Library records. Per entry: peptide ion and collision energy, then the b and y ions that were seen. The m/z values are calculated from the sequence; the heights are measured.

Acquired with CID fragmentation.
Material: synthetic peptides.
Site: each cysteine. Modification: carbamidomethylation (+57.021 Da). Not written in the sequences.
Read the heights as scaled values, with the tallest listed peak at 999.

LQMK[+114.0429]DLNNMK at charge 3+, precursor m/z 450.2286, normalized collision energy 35
m/z = 147.113, i = 20, ion = y1
m/z = 196.602, i = 110, ion = y3^2+
m/z = 242.150, i = 300, ion = b2
m/z = 278.153, i = 20, ion = y2
m/z = 308.168, i = 150, ion = b4^2+
m/z = 310.165, i = 60, ion = y5^2+
m/z = 365.681, i = 140, ion = b5^2+
m/z = 367.679, i = 20, ion = y6^2+
m/z = 373.190, i = 120, ion = b3
m/z = 392.196, i = 120, ion = y3
m/z = 422.223, i = 250, ion = b6^2+
m/z = 479.245, i = 30, ion = b7^2+
m/z = 488.748, i = 150, ion = y7^2+
m/z = 506.239, i = 480, ion = y4
m/z = 536.266, i = 30, ion = b8^2+
m/z = 554.268, i = 999, ion = y8^2+
m/z = 601.786, i = 50, ion = b9^2+
m/z = 615.328, i = 30, ion = b4
m/z = 618.297, i = 310, ion = y9^2+
m/z = 619.323, i = 230, ion = y5
m/z = 730.355, i = 40, ion = b5
m/z = 734.350, i = 170, ion = y6

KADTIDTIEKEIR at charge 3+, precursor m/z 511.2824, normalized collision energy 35
m/z = 175.119, i = 30, ion = y1
m/z = 273.174, i = 30, ion = y4^2+
m/z = 288.203, i = 290, ion = y2
m/z = 315.166, i = 20, ion = b3
m/z = 337.695, i = 30, ion = y5^2+
m/z = 394.237, i = 30, ion = y6^2+
m/z = 417.246, i = 90, ion = y3
m/z = 444.761, i = 420, ion = y7^2+
m/z = 494.253, i = 20, ion = b9^2+
m/z = 502.275, i = 40, ion = y8^2+
m/z = 529.298, i = 20, ion = b5
m/z = 545.341, i = 110, ion = y4
m/z = 558.817, i = 40, ion = y9^2+
m/z = 609.340, i = 100, ion = y10^2+
m/z = 622.822, i = 90, ion = b11^2+
m/z = 644.325, i = 160, ion = b6
m/z = 666.854, i = 240, ion = y11^2+
m/z = 674.383, i = 190, ion = y5
m/z = 679.364, i = 10, ion = b12^2+
m/z = 702.372, i = 999, ion = y12^2+
m/z = 745.373, i = 60, ion = b7
m/z = 787.467, i = 20, ion = y6
m/z = 858.457, i = 30, ion = b8
m/z = 888.515, i = 20, ion = y7
m/z = 987.499, i = 30, ion = b9
m/z = 1003.542, i = 30, ion = y8
m/z = 1116.626, i = 20, ion = y9

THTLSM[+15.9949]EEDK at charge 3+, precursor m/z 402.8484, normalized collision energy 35
m/z = 147.113, i = 30, ion = y1
m/z = 239.114, i = 76, ion = b2
m/z = 260.616, i = 30, ion = y4^2+
m/z = 262.140, i = 136, ion = y2
m/z = 270.642, i = 106, ion = b5^2+
m/z = 334.134, i = 515, ion = y5^2+
m/z = 340.162, i = 45, ion = b3
m/z = 344.160, i = 257, ion = b6^2+
m/z = 377.650, i = 288, ion = y6^2+
m/z = 391.182, i = 787, ion = y3
m/z = 408.681, i = 30, ion = b7^2+
m/z = 453.246, i = 288, ion = b4
m/z = 473.203, i = 91, ion = b8^2+
m/z = 484.716, i = 30, ion = y8^2+
m/z = 520.225, i = 999, ion = y4
m/z = 530.716, i = 76, ion = b9^2+
m/z = 540.278, i = 288, ion = b5
m/z = 667.260, i = 136, ion = y5
m/z = 687.313, i = 45, ion = b6
m/z = 754.292, i = 15, ion = y6

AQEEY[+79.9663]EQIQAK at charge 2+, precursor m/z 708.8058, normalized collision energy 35
m/z = 200.103, i = 10, ion = b2
m/z = 218.150, i = 30, ion = y2
m/z = 329.146, i = 110, ion = b3
m/z = 346.208, i = 140, ion = y3
m/z = 358.701, i = 30, ion = y6^2+
m/z = 458.188, i = 60, ion = b4
m/z = 459.293, i = 100, ion = y4
m/z = 480.215, i = 10, ion = y7^2+
m/z = 544.737, i = 30, ion = y8^2+
m/z = 587.351, i = 120, ion = y5
m/z = 609.258, i = 150, ion = y9^2+
m/z = 673.287, i = 140, ion = y10^2+
m/z = 701.218, i = 999, ion = b5
m/z = 716.394, i = 90, ion = y6
m/z = 830.260, i = 50, ion = b6
m/z = 958.319, i = 110, ion = b7
m/z = 959.423, i = 220, ion = y7
m/z = 1071.403, i = 210, ion = b8
m/z = 1088.466, i = 190, ion = y8
m/z = 1199.462, i = 460, ion = b9
m/z = 1217.509, i = 110, ion = y9
m/z = 1270.499, i = 100, ion = b10

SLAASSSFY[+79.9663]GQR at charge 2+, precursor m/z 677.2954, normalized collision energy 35
m/z = 201.123, i = 100, ion = b2
m/z = 272.160, i = 280, ion = b3
m/z = 303.178, i = 30, ion = y2
m/z = 343.198, i = 310, ion = b4
m/z = 360.199, i = 350, ion = y3
m/z = 430.230, i = 220, ion = b5
m/z = 462.684, i = 60, ion = y7^2+
m/z = 506.200, i = 90, ion = y8^2+
m/z = 517.262, i = 140, ion = b6
m/z = 541.719, i = 220, ion = y9^2+
m/z = 577.237, i = 939, ion = y10^2+
m/z = 603.229, i = 470, ion = y4
m/z = 604.294, i = 180, ion = b7
m/z = 633.779, i = 40, ion = y11^2+
m/z = 750.297, i = 579, ion = y5
m/z = 751.362, i = 170, ion = b8
m/z = 837.329, i = 769, ion = y6
m/z = 924.361, i = 799, ion = y7
m/z = 994.392, i = 270, ion = b9
m/z = 1011.393, i = 999, ion = y8
m/z = 1051.413, i = 50, ion = b10
m/z = 1082.430, i = 390, ion = y9
m/z = 1153.467, i = 170, ion = y10
m/z = 1179.472, i = 100, ion = b11

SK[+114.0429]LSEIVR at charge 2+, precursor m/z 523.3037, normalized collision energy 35
m/z = 175.119, i = 70, ion = y1
m/z = 274.187, i = 80, ion = y2
m/z = 330.177, i = 240, ion = b2
m/z = 386.714, i = 10, ion = b6^2+
m/z = 387.271, i = 110, ion = y3
m/z = 443.261, i = 290, ion = b3
m/z = 479.788, i = 90, ion = y7^2+
m/z = 516.314, i = 80, ion = y4
m/z = 530.293, i = 20, ion = b4
m/z = 603.346, i = 579, ion = y5
m/z = 659.336, i = 50, ion = b5
m/z = 716.430, i = 999, ion = y6
m/z = 772.420, i = 60, ion = b6
m/z = 871.488, i = 90, ion = b7

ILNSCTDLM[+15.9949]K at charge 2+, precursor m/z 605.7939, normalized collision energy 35
m/z = 227.175, i = 190, ion = b2
m/z = 294.148, i = 40, ion = y2
m/z = 341.218, i = 90, ion = b3
m/z = 407.232, i = 90, ion = y3
m/z = 428.250, i = 50, ion = b4
m/z = 492.710, i = 300, ion = y8^2+
m/z = 522.259, i = 100, ion = y4
m/z = 549.252, i = 200, ion = y9^2+
m/z = 588.281, i = 100, ion = b5
m/z = 623.307, i = 140, ion = y5
m/z = 689.329, i = 30, ion = b6
m/z = 783.338, i = 190, ion = y6
m/z = 804.356, i = 70, ion = b7
m/z = 870.370, i = 340, ion = y7
m/z = 917.440, i = 30, ion = b8
m/z = 984.412, i = 999, ion = y8
m/z = 1064.475, i = 60, ion = b9
m/z = 1097.497, i = 40, ion = y9

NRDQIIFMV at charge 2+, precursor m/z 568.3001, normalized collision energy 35
m/z = 249.127, i = 120, ion = y2
m/z = 396.195, i = 190, ion = y3
m/z = 444.240, i = 170, ion = b7^2+
m/z = 509.761, i = 999, ion = b8^2+
m/z = 514.237, i = 10, ion = b4
m/z = 627.321, i = 90, ion = b5
m/z = 740.405, i = 320, ion = b6
m/z = 887.473, i = 280, ion = b7
m/z = 1018.514, i = 30, ion = b8

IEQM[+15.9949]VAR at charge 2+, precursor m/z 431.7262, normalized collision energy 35
m/z = 175.119, i = 110, ion = y1
m/z = 243.134, i = 400, ion = b2
m/z = 246.156, i = 110, ion = y2
m/z = 310.663, i = 290, ion = y5^2+
m/z = 345.224, i = 90, ion = y3
m/z = 371.193, i = 100, ion = b3
m/z = 375.184, i = 160, ion = y6^2+
m/z = 492.260, i = 140, ion = y4
m/z = 518.228, i = 60, ion = b4
m/z = 617.296, i = 50, ion = b5
m/z = 620.318, i = 999, ion = y5
m/z = 688.333, i = 60, ion = b6
m/z = 749.361, i = 130, ion = y6

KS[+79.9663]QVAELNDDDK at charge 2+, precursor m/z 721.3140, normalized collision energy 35
m/z = 262.140, i = 609, ion = y2
m/z = 296.101, i = 160, ion = b2
m/z = 360.164, i = 100, ion = y6^2+
m/z = 362.157, i = 30, ion = b6^2+
m/z = 377.167, i = 360, ion = y3
m/z = 418.699, i = 20, ion = b7^2+
m/z = 424.159, i = 10, ion = b3
m/z = 460.204, i = 50, ion = y8^2+
m/z = 475.721, i = 20, ion = b8^2+
m/z = 492.194, i = 340, ion = y4
m/z = 509.738, i = 10, ion = y9^2+
m/z = 523.228, i = 110, ion = b4
m/z = 573.767, i = 130, ion = y10^2+
m/z = 590.748, i = 90, ion = b10^2+
m/z = 594.265, i = 110, ion = b5
m/z = 606.237, i = 799, ion = y5
m/z = 648.261, i = 70, ion = b11^2+
m/z = 657.266, i = 210, ion = y11^2+
m/z = 836.391, i = 260, ion = b7
m/z = 848.363, i = 689, ion = y7
m/z = 919.400, i = 999, ion = y8
m/z = 950.434, i = 160, ion = b8
m/z = 1018.469, i = 240, ion = y9
m/z = 1065.461, i = 290, ion = b9
m/z = 1146.527, i = 549, ion = y10
m/z = 1180.488, i = 480, ion = b10
m/z = 1295.515, i = 270, ion = b11
m/z = 1313.526, i = 320, ion = y11

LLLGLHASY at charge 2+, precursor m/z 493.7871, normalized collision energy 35
m/z = 182.081, i = 160, ion = y1
m/z = 227.175, i = 390, ion = b2
m/z = 269.113, i = 30, ion = y2
m/z = 295.650, i = 50, ion = y5^2+
m/z = 340.150, i = 100, ion = y3
m/z = 380.703, i = 170, ion = y7^2+
m/z = 397.281, i = 30, ion = b4
m/z = 403.250, i = 60, ion = b8^2+
m/z = 437.245, i = 240, ion = y8^2+
m/z = 477.209, i = 100, ion = y4
m/z = 510.365, i = 40, ion = b5
m/z = 590.293, i = 50, ion = y5
m/z = 647.424, i = 400, ion = b6
m/z = 718.461, i = 40, ion = b7
m/z = 760.399, i = 999, ion = y7
m/z = 805.493, i = 230, ion = b8
m/z = 873.483, i = 80, ion = y8

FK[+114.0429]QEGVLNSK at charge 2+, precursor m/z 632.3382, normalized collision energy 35
m/z = 234.145, i = 110, ion = y2
m/z = 309.184, i = 10, ion = y6^2+
m/z = 348.188, i = 270, ion = y3
m/z = 373.706, i = 60, ion = y7^2+
m/z = 390.214, i = 440, ion = b2
m/z = 461.272, i = 519, ion = y4
m/z = 518.272, i = 280, ion = b3
m/z = 558.804, i = 330, ion = y9^2+
m/z = 560.340, i = 100, ion = y5
m/z = 617.362, i = 470, ion = y6
m/z = 647.315, i = 130, ion = b4
m/z = 704.336, i = 40, ion = b5
m/z = 746.404, i = 500, ion = y7
m/z = 803.405, i = 300, ion = b6
m/z = 874.463, i = 999, ion = y8
m/z = 916.489, i = 280, ion = b7
m/z = 1030.532, i = 140, ion = b8
m/z = 1116.601, i = 10, ion = y9
m/z = 1117.564, i = 70, ion = b9

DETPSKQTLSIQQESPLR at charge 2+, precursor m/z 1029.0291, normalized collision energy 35
m/z = 385.256, i = 70, ion = y3
m/z = 472.288, i = 230, ion = y4
m/z = 601.330, i = 70, ion = y5
m/z = 658.304, i = 20, ion = b6
m/z = 729.389, i = 170, ion = y6
m/z = 764.428, i = 110, ion = y13^2+
m/z = 786.363, i = 100, ion = b7
m/z = 807.944, i = 50, ion = y14^2+
m/z = 856.471, i = 999, ion = y15^2+
m/z = 857.448, i = 529, ion = y7
m/z = 885.431, i = 50, ion = b16^2+
m/z = 887.411, i = 30, ion = b8
m/z = 906.994, i = 759, ion = y16^2+
m/z = 941.973, i = 10, ion = b17^2+
m/z = 970.532, i = 210, ion = y8
m/z = 971.516, i = 679, ion = y17^2+
m/z = 1000.495, i = 110, ion = b9
m/z = 1057.564, i = 669, ion = y9
m/z = 1087.527, i = 20, ion = b10
m/z = 1170.648, i = 240, ion = y10
m/z = 1200.611, i = 60, ion = b11
m/z = 1271.695, i = 470, ion = y11
m/z = 1328.669, i = 60, ion = b12
m/z = 1399.754, i = 430, ion = y12
m/z = 1456.728, i = 10, ion = b13
m/z = 1527.849, i = 30, ion = y13
m/z = 1585.770, i = 60, ion = b14
m/z = 1614.881, i = 30, ion = y14
m/z = 1672.802, i = 30, ion = b15
m/z = 1711.934, i = 50, ion = y15
m/z = 1882.939, i = 20, ion = b17

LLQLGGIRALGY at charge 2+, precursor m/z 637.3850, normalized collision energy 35
m/z = 182.081, i = 20, ion = y1
m/z = 227.175, i = 60, ion = b2
m/z = 239.103, i = 220, ion = y2
m/z = 352.187, i = 70, ion = y3
m/z = 355.234, i = 400, ion = b3
m/z = 375.219, i = 20, ion = y7^2+
m/z = 423.224, i = 90, ion = y4
m/z = 426.277, i = 60, ion = b8^2+
m/z = 461.795, i = 190, ion = b9^2+
m/z = 468.318, i = 280, ion = b4
m/z = 518.337, i = 659, ion = b10^2+
m/z = 524.301, i = 490, ion = y10^2+
m/z = 525.340, i = 200, ion = b5
m/z = 546.848, i = 480, ion = b11^2+
m/z = 579.325, i = 959, ion = y5
m/z = 580.843, i = 300, ion = y11^2+
m/z = 582.361, i = 100, ion = b6
m/z = 692.409, i = 140, ion = y6
m/z = 695.445, i = 180, ion = b7
m/z = 749.430, i = 430, ion = y7
m/z = 806.452, i = 999, ion = y8
m/z = 851.546, i = 210, ion = b8
m/z = 919.536, i = 440, ion = y9
m/z = 922.583, i = 300, ion = b9
m/z = 1035.667, i = 639, ion = b10
m/z = 1047.595, i = 160, ion = y10
m/z = 1092.689, i = 60, ion = b11
m/z = 1160.679, i = 10, ion = y11